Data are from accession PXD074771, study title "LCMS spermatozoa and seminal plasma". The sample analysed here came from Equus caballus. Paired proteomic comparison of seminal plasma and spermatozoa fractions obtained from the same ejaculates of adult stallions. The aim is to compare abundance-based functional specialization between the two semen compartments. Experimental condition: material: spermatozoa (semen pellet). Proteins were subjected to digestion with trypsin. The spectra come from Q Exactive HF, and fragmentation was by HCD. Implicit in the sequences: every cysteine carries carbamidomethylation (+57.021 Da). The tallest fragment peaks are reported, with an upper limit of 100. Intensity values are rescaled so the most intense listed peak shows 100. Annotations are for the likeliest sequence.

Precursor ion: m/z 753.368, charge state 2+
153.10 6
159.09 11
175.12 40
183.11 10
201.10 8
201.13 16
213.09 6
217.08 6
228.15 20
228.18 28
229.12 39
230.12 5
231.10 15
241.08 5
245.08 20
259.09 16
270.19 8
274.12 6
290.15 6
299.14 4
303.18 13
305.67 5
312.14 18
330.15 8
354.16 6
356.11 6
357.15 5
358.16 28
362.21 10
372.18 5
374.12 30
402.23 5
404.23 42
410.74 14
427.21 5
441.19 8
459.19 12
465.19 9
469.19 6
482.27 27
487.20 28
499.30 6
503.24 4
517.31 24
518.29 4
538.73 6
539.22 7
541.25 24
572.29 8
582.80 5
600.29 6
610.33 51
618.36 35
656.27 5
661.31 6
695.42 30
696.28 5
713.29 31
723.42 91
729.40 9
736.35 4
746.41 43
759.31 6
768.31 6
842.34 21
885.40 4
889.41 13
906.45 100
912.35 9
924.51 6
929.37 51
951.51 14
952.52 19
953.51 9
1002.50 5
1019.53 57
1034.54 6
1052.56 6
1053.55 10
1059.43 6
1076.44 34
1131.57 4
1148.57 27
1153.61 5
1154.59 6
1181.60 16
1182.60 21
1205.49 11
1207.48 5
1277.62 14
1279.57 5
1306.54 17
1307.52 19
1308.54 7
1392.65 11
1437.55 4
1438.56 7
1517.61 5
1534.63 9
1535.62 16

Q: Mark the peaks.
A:
m/z 175.12: y1 +R
m/z 303.18: y2 +Q
m/z 404.23: y3 +T
m/z 517.31: y4 +L
m/z 618.36: y5 +T
m/z 746.41: y6 +Q
m/z 906.45: y7 +C
m/z 1019.53: y8 +L
m/z 1148.57: y9 +E
m/z 1277.62: y10 +E
m/z 1392.65: y11 +D
m/z 229.12: b2 +LD
m/z 358.16: b3 +E
m/z 487.20: b4 +E
m/z 600.29: b5 +L
m/z 499.30: y4-H2O
m/z 729.40: y6-NH3
m/z 889.41: y7-NH3
m/z 1002.50: y8-NH3
m/z 469.19: b4-H2O
m/z 201.13: a2
m/z 572.29: a5
m/z 354.16: int EEL-H2O
m/z 356.11: int DEE-H2O
m/z 372.18: int EEL
m/z 374.12: int DEE

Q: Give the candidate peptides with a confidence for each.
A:
1. LDEELCQTLTQR 0.99

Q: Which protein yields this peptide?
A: Spermatosis and centriole associated 1 (SPATC1, A0A9L0TIY4), residues 527 to 538.

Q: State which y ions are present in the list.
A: y1, y2, y3, y4, y5, y6, y7, y8, y9, y10 and y11.

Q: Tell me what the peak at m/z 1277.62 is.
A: m/z 1277.62 = y10; the last 10 residues (EELCQTLTQR), charge 1+.